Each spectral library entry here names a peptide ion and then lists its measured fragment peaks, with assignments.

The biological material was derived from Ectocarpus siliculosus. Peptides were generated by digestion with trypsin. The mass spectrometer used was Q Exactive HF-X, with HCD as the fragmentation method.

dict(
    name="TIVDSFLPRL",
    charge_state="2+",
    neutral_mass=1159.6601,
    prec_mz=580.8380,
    moz=np.array([187.144, 86.097, 946.535, 215.139, 104.053, 847.467, 136.076, 732.441, 120.081, 185.129, 385.257, 157.134, 129.102, 604.344, 202.108, 272.063, 123.117, 271.060, 217.137, 330.148, 316.169, 101.071, 147.113, 498.339, 175.119, 84.082, 115.051, 645.408, 110.071, 132.077, 368.230, 718.393, 221.093, 143.118, 747.370, 215.102, 655.849, 171.113, 185.165, 130.086, 831.465, 860.455, 102.055, 368.182, 187.108, 212.102, 143.094, 563.289, 183.149, 521.201, 285.188, 302.258, 359.170, 295.141, 106.049, 284.684, 201.123, 199.108, 245.130, 314.207, 655.348, 1126.562, 159.092, 84.045]),
    y=np.array([100, 61, 39, 38, 32, 23, 21, 20, 15, 12, 10, 10, 9, 8, 8, 8, 8, 7, 7, 7, 7, 6, 6, 6, 5, 5, 5, 5, 5, 5, 5, 5, 5, 5, 4, 4, 4, 4, 4, 4, 4, 3, 3, 3, 3, 3, 3, 3, 3, 3, 3, 3, 3, 3, 3, 3, 2, 2, 2, 2, 2, 2, 2, 2]),
    ion=["a2+", "immonium L/I", "y8+", "b2+", "", "y7+", "", "y6+", "immonium F", "", "y3+", "", "", "", "", "", "", "", "", "", "", "", "", "y4+", "", "", "", "y5+", "", "", "y3-NH3+", "", "", "", "", "int(VD)", "", "", "", "", "", "", "", "", "int(VD-CO)", "", "", "", "", "", "", "", "", "", "", "", "", "", "", "b3+", "", "", "", ""]
)
How sure: 99%

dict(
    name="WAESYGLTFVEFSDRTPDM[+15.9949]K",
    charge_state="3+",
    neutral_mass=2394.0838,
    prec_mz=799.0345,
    moz=np.array([230.129, 294.149, 258.124, 699.850, 1241.550, 170.060, 241.098, 175.120, 879.924, 1112.504, 965.431, 763.381, 213.105, 1105.518, 1069.494, 794.870, 847.924, 961.456, 1340.627, 1177.552, 973.475, 1004.966, 946.454, 1048.512, 200.140, 228.135, 506.229, 283.142, 387.166, 990.534, 919.427, 230.151, 277.118, 201.124, 1487.695, 370.138, 1588.744, 933.445, 1121.628, 249.124, 1037.500, 1008.530, 1060.493, 945.450, 833.368, 880.915, 1105.017, 790.367, 851.408, 918.408, 699.357, 878.408, 219.149, 202.108, 1116.549, 639.369, 247.144, 272.164, 183.149, 1398.677, 1103.590, 948.418, 185.108, 997.484]),
    y=np.array([100, 89, 85, 63, 63, 59, 56, 55, 47, 46, 44, 43, 43, 41, 41, 39, 39, 38, 38, 35, 35, 34, 34, 33, 33, 33, 31, 31, 31, 31, 30, 30, 29, 29, 28, 28, 28, 28, 27, 26, 26, 26, 26, 25, 25, 25, 24, 24, 24, 24, 23, 23, 23, 22, 22, 22, 21, 21, 20, 20, 20, 20, 20, 19]),
    ion=["a2+", "y2+", "b2+", "", "y10+", "", "", "", "y15++", "y9+", "y8+", "y6+", "", "y19++ 13C", "y18++", "y13++", "y15-CH4SO++", "y16++", "y11+", "y10-CH4SO+", "", "y17++", "", "y9-CH4SO+", "", "", "y4+", "", "b3+", "", "", "y2-CH4SO+", "y2-NH3+", "", "y12+", "", "y13+", "", "", "int(TF)", "y18-CH4SO++", "", "y18-H2O++", "b16++", "", "", "y19++", "", "y14++", "", "", "y7+", "int(FV-CO)", "", "", "", "int(FV)", "", "", "", "", "y8-NH3+", "", ""]
)
How sure: 99%

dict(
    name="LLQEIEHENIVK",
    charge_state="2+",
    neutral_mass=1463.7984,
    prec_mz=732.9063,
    moz=np.array([199.180, 129.102, 147.113, 244.166, 611.312, 136.076, 101.071, 470.334, 227.176, 122.081, 667.416, 868.452, 175.119, 246.181, 559.759, 1110.579, 171.149, 130.086, 199.145, 610.817, 981.536, 676.366, 258.109, 120.081, 619.823, 110.072, 739.409, 355.235, 1106.547, 484.277, 263.104, 270.182, 242.150, 235.075, 166.086, 894.391, 1238.637, 1221.625, 1342.649, 638.321, 717.390, 725.352, 715.384, 1219.635, 1105.555, 1118.519, 371.191, 553.779, 1120.581, 704.362, 143.118, 602.355, 620.333, 159.077, 147.059, 804.416, 1125.552, 905.472, 473.309, 953.456, 201.124, 272.128, 272.171, 976.495]),
    y=np.array([100, 94, 90, 71, 64, 59, 52, 52, 47, 46, 45, 45, 41, 41, 40, 39, 38, 38, 38, 35, 34, 33, 32, 32, 32, 31, 30, 29, 27, 27, 27, 27, 26, 24, 23, 23, 23, 22, 21, 21, 21, 20, 19, 19, 18, 18, 18, 17, 17, 17, 17, 17, 17, 16, 16, 16, 16, 16, 16, 16, 16, 15, 15, 15]),
    ion=["a2+", "y1-H2O+", "y1+", "", "y10-NH3++", "", "immonium Q", "", "b2+", "", "", "y7+", "", "y2+", "", "y9+", "", "y1-NH3+", "", "y10-H2O++", "y8+", "y11++", "int(QE)", "", "y10++", "immonium H", "y6+", "b3+", "b9+", "b4+", "", "", "int(LQ)", "", "", "", "y10+", "", "", "", "", "", "", "b10+", "", "", "int(LQE)", "b9++", "", "", "", "y5+", "", "", "", "", "", "", "y4+", "", "", "", "", ""]
)
How sure: 99%